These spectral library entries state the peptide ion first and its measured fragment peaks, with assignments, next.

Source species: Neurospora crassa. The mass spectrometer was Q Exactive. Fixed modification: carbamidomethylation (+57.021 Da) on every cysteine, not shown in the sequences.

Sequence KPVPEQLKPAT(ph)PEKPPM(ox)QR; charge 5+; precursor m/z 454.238
BEGIN PEAKS
    m/z 101.072 (I=8.3) = imm Q
    m/z 102.056 (I=13.9) = imm E
    m/z 110.072 (I=36.4)
    m/z 115.087 (I=4.7)
    m/z 120.081 (I=46.6)
    m/z 123.081 (I=4.1)
    m/z 129.067 (I=3.5)
    m/z 129.103 (I=100.0)
    m/z 130.087 (I=8.7)
    m/z 136.063 (I=4.1)
    m/z 136.076 (I=13.5)
    m/z 141.103 (I=5.4)
    m/z 147.113 (I=12.2)
    m/z 152.057 (I=3.3)
    m/z 157.134 (I=5.7)
    m/z 158.093 (I=3.3) = y1-NH3
    m/z 169.098 (I=4.4)
    m/z 169.134 (I=16.6)
    m/z 173.129 (I=3.3)
    m/z 175.120 (I=19.5) = y1
    m/z 184.074 (I=9.2)
    m/z 187.108 (I=3.4)
    m/z 197.129 (I=8.6)
    m/z 199.108 (I=11.9)
    m/z 201.123 (I=6.6)
    m/z 204.136 (I=5.8)
    m/z 207.114 (I=5.1)
    m/z 209.129 (I=4.4) = b2-NH3
    m/z 226.119 (I=4.4)
    m/z 226.156 (I=13.4) = b2
    m/z 227.103 (I=14.3)
    m/z 235.108 (I=3.3)
    m/z 240.135 (I=7.4)
    m/z 252.134 (I=5.3)
    m/z 262.141 (I=3.2)
    m/z 274.188 (I=9.0)
    m/z 290.188 (I=5.8)
    m/z 290.665 (I=8.9) = y5-CH4SO(2+)
    m/z 302.688 (I=5.5)
    m/z 307.214 (I=15.6) = b3-H2O
    m/z 308.200 (I=7.1) = b3-NH3
    m/z 310.141 (I=7.2)
    m/z 322.664 (I=17.8) = y5(2+)
    m/z 325.225 (I=24.4) = b3
    m/z 333.509 (I=5.4) = y8(3+)
    m/z 355.158 (I=6.7) = int PEQ
    m/z 375.228 (I=3.4)
    m/z 386.712 (I=4.9) = y6(2+)
    m/z 422.278 (I=8.4) = b4
    m/z 429.223 (I=3.4)
    m/z 438.240 (I=3.8)
    m/z 462.248 (I=3.3)
    m/z 467.764 (I=3.3) = y8-CH4SO(2+)
    m/z 483.269 (I=6.9) = y4-CH4SO
    m/z 499.760 (I=3.9) = y8(2+)
    m/z 509.278 (I=4.0)
    m/z 541.279 (I=6.5) = y9-H3PO4(2+)
    m/z 547.265 (I=6.5) = y4
    m/z 551.316 (I=5.1) = b5
    m/z 580.321 (I=23.1) = y5-CH4SO
    m/z 593.327 (I=4.4)
    m/z 625.321 (I=9.0) = y11-H3PO4(2+)
    m/z 644.320 (I=26.4) = y5
    m/z 647.290 (I=6.7)
END PEAKS
Reliability: confident

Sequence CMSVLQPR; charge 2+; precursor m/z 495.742
BEGIN PEAKS
    m/z 110.072 (I=54.6)
    m/z 112.087 (I=29.5) = imm R-NH3
    m/z 113.071 (I=11.2)
    m/z 115.087 (I=36.2)
    m/z 116.071 (I=14.7)
    m/z 120.081 (I=20.4)
    m/z 127.051 (I=12.1)
    m/z 129.103 (I=84.0)
    m/z 130.087 (I=29.1)
    m/z 136.062 (I=16.3)
    m/z 136.076 (I=20.7)
    m/z 139.087 (I=14.8)
    m/z 141.102 (I=34.1)
    m/z 147.113 (I=34.2)
    m/z 152.057 (I=17.4)
    m/z 153.102 (I=14.9)
    m/z 155.082 (I=11.3)
    m/z 156.077 (I=11.1)
    m/z 157.109 (I=12.2) = y1-H2O
    m/z 158.093 (I=23.1) = y1-NH3
    m/z 167.082 (I=59.6)
    m/z 169.097 (I=19.0)
    m/z 169.134 (I=25.1)
    m/z 175.119 (I=100.0) = y1
    m/z 181.097 (I=20.7)
    m/z 184.072 (I=26.7)
    m/z 185.092 (I=12.8)
    m/z 185.165 (I=12.9)
    m/z 195.077 (I=45.8)
    m/z 195.113 (I=10.9)
    m/z 197.129 (I=17.5)
    m/z 199.108 (I=14.7)
    m/z 207.628 (I=21.6)
    m/z 212.139 (I=11.5)
    m/z 226.123 (I=13.0)
    m/z 226.127 (I=13.5)
    m/z 236.103 (I=14.6)
    m/z 240.134 (I=21.3)
    m/z 253.130 (I=13.0)
    m/z 264.134 (I=14.7)
    m/z 266.149 (I=24.0)
    m/z 272.172 (I=25.6) = y2
    m/z 288.202 (I=12.0)
    m/z 294.146 (I=12.9)
    m/z 312.167 (I=25.3)
    m/z 329.194 (I=34.1)
    m/z 352.199 (I=13.3)
    m/z 390.709 (I=68.9)
    m/z 398.213 (I=20.5)
    m/z 400.231 (I=45.6) = y3
    m/z 409.235 (I=15.6)
    m/z 424.244 (I=32.2)
    m/z 446.251 (I=11.3)
    m/z 447.253 (I=46.9)
    m/z 466.278 (I=14.3)
    m/z 467.267 (I=11.0)
    m/z 492.271 (I=13.0)
    m/z 513.315 (I=80.2) = y4
    m/z 555.305 (I=11.0)
    m/z 612.387 (I=35.1) = y5
    m/z 619.319 (I=11.4)
    m/z 626.363 (I=12.4)
    m/z 668.369 (I=20.2)
    m/z 709.439 (I=16.0)
END PEAKS
Reliability: fairly confident